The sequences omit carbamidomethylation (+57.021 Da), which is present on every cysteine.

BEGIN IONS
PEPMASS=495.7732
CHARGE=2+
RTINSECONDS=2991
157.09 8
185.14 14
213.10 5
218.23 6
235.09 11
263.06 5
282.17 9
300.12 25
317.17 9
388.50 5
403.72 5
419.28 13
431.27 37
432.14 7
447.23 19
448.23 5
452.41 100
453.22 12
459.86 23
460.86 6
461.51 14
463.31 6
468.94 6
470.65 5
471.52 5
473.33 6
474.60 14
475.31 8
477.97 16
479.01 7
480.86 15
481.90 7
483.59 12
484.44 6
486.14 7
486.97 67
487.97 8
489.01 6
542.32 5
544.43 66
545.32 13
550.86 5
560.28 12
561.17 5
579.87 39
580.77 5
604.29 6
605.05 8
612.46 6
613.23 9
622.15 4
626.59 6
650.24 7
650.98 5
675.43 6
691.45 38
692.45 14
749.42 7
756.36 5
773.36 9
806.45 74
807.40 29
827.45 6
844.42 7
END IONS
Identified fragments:
218.23 → y2 +AK
317.17 → y3 +V
431.27 → y4 +N
544.43 → y5 +L
691.45 → y6 +F
806.45 → y7 +D
403.72 → y7++
452.41 → y8++ +P
185.14 → b2 +SP
300.12 → b3 +D
447.23 → b4 +F
560.28 → b5 +L
773.36 → b7 +NV
844.42 → b8 +A
282.17 → b3-H2O
542.32 → b5-H2O
756.36 → b7-NH3
827.45 → b8-NH3
157.09 → a2
486.97 → p-H2O++
432.14 → y4 isotope
448.23 → b4 isotope
545.32 → y5 isotope
561.17 → b5 isotope
692.45 → y6 isotope
807.40 → y7 isotope
Top candidate: SPDFLNVAK
Probability: 99%
Calculated monoisotopic mass: 989.5182 Da | Intensity explained: 64% | Bonds covered: 8 of 8 | Precursor neutral mass: 989.532 Da | Order not shown by the fragments: none

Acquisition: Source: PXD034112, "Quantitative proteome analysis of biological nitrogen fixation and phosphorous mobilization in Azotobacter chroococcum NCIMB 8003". Experimental condition: organism: Azotobacter chroococcum; strain: NCIMB 8003; material: cells. Proteins were proteolysed with trypsin. Instrument and fragmentation method: Orbitrap Fusion, CID. Low-resolution MS/MS; allow 0.5 m/z on fragment masses.